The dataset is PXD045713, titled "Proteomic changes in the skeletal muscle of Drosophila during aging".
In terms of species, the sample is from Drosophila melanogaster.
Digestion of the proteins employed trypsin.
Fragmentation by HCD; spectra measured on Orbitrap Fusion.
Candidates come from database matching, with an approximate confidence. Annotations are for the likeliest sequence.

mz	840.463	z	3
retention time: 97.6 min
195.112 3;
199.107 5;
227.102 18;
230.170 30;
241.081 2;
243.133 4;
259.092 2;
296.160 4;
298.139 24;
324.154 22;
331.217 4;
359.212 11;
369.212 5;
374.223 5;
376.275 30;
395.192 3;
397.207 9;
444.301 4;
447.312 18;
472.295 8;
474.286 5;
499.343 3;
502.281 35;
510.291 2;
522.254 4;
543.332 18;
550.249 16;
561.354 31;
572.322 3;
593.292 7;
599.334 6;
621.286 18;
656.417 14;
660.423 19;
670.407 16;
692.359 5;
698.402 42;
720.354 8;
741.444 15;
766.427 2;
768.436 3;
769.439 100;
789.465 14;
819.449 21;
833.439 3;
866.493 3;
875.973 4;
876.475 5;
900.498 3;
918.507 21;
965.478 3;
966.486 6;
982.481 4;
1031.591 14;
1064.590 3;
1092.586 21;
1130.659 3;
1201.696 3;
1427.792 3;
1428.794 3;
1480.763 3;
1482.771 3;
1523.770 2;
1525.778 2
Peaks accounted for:
y1 +K(+229.16) 376.275
y2 +A 447.312
y3 +N 561.354
y4 +V 660.423
y5 +E 789.465
y6 +E 918.507
y7 +I 1031.591
y8 +V 1130.659
y9 +A 1201.696
y11 +PE 1427.792
y14^2 +PPE 875.973
b2 +(+229.16)-GS 374.223
b3 +Q 502.281
b4 +P 599.334
b5 +V 698.402
b6 +A 769.439
b7 +P 866.493
b9 +PE 1092.586
y6-H2O 900.498
a3 474.286
a5 670.407
a6 741.444
a9 1064.590
int. PP 195.112
int. PE-CO 199.107
int. PE 227.102
int. EE-H2O 241.081
int. IE 243.133
int. EE 259.092
int. PEA 298.139
int. PPE 324.154
int. APPE 395.192
int. PEAV 397.207
int. PEAVI 510.291
int. PPEPE 550.249
int. PPEPEA 621.286
cleaved tag 230.170
y14^2 isotope 876.475
y11 isotope 1428.794
Call: (+229.16)-GSQPVAPPEPEAVIEEVNAK(+229.16) [99%]
Formula: C106[13C]8H185N25[15N]2O36 | Intensity explained: 79% | Bonds covered: 16 of 19 | Protein match: Hulk, isoform F (hlk, E1JGY6) | Protein positions: 36-55 | Residues whose order the peaks leave open: G1-S2, P8-E9, P10-E11